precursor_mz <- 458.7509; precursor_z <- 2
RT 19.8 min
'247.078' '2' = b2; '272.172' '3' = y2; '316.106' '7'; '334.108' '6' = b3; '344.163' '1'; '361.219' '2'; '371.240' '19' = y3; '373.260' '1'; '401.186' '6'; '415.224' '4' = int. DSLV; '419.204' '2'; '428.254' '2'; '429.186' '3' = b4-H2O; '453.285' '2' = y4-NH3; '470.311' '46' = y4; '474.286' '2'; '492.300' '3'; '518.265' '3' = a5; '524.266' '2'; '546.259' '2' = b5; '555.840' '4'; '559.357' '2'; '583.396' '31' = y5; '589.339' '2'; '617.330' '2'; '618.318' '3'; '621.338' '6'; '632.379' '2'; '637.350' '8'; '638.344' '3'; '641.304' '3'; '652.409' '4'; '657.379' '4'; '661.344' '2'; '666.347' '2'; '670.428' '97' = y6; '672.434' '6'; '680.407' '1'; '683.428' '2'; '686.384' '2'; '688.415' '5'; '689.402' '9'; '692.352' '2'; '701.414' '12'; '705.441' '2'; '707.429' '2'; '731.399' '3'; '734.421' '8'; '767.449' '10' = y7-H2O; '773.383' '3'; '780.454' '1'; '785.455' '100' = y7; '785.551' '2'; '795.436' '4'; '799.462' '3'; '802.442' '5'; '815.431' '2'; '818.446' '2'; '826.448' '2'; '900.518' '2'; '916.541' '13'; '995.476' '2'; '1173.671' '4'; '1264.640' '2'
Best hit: MDSLVVPR
Estimated confidence: firm
Modifications: none | Molecular formula: C39H69N11O12S | Monoisotopic mass: 915.4848 Da | Share of listed intensity explained: 65% | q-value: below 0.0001 | Order taken from the database: P7-R8

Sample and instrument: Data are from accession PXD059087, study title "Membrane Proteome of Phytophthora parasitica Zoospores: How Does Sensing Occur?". Sample species: Phytophthora nicotianae. Experimental condition: material: zoospore flagella membrane fraction; time: zoospore stage; medium: V8 liquid medium, then 2% water agar for 7 days, zoospores released in water; extract: membrane-enriched (Mem-PER), SDS-PAGE gel band in-gel tryptic digest. Protease for the digest: trypsin. Run on timsTOF Pro.